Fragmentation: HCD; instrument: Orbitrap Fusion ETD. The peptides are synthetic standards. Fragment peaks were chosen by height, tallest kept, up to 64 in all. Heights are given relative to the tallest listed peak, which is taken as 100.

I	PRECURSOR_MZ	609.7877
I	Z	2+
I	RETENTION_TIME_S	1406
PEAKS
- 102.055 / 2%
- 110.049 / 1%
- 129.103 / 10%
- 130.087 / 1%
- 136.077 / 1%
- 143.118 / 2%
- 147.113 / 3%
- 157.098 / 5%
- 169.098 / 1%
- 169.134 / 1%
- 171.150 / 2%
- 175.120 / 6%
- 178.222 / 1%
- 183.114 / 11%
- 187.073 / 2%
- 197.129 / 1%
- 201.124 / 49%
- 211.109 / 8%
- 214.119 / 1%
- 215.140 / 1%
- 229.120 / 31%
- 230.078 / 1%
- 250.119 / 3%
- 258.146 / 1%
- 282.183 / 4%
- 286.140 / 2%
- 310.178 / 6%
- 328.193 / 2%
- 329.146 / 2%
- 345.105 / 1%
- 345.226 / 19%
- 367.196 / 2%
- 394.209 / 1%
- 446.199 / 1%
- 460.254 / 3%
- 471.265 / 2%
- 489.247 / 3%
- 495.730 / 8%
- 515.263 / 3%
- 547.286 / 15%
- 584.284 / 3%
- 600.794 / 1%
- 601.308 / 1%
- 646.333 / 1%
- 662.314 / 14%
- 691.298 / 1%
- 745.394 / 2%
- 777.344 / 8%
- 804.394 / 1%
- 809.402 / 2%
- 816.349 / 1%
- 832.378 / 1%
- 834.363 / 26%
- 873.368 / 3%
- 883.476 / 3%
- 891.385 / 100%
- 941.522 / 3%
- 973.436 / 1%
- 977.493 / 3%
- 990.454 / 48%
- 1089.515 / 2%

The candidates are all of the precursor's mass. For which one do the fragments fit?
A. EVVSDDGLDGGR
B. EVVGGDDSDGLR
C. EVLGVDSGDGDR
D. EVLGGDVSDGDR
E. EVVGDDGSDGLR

Choice B (EVVGGDDSDGLR). Matched b and y ions per candidate: 8 for A, 14 for B, 5 for C, 5 for D and 12 for E.

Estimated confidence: very high
Peaks accounted for:
- 102.06: a1+
- 129.10: int(VG-CO)
- 157.10: int(VG)
- 175.12: y1+
- 201.12: a2+
- 211.11: b2-H2O+
- 214.12: int(VGG)
- 229.12: b2+
- 230.08: int(GGD)
- 286.14: int(DGL)
- 310.18: b3-H2O+
- 328.19: b3+
- 329.15: int(VGGD)
- 345.11: int(GGDD)
- 345.23: y3+
- 367.20: b4-H2O+
- 446.20: y9++
- 460.25: y4+
- 495.73: y10++
- 547.29: y5+
- 662.31: y6+
- 777.34: y7+
- 816.35: y8-H2O+
- 834.36: y8+
- 873.37: y9-H2O+
- 891.39: y9+
- 973.44: y10-NH3+
- 990.45: y10+
- 1089.52: y11+